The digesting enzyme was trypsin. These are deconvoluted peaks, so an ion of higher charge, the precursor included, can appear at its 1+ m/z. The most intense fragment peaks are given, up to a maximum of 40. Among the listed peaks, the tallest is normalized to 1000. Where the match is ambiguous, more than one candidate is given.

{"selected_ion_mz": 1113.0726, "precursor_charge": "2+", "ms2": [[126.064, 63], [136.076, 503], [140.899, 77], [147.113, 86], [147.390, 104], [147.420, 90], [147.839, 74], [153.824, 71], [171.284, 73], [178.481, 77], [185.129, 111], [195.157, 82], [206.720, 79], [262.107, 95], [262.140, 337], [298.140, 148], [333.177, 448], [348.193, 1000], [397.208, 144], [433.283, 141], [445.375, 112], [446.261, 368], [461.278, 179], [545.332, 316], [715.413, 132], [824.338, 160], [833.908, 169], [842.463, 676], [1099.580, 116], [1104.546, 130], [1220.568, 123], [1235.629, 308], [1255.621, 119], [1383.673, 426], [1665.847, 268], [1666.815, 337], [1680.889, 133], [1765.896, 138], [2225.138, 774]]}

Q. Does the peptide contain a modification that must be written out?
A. The answer is no.

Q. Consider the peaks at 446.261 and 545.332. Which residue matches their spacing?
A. A difference of 99.071 is observed; it matches valine (V), residue mass 99.068.

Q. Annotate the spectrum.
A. 147.113 is y1; 262.140 is y2; 333.177 is y3; 446.261 is y4; 545.332 is y5; 842.463 is y8; 1235.629 is y11; 185.129 is b2; 348.193 is b3; 461.278 is b4; 1255.621 is b11; 1383.673 is b12; 433.283 is a4; 2225.138 is prec; 298.140 is internal PAE; 397.208 is internal PAEV; 136.076 is imm(Y)

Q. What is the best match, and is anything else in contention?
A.
  LAYLVGQNMHQQPAEVLADK (confidence 0.99)

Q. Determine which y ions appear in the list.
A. y1, y2, y3, y4, y5, y8 and y11.

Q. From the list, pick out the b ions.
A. b2, b3, b4, b11 and b12.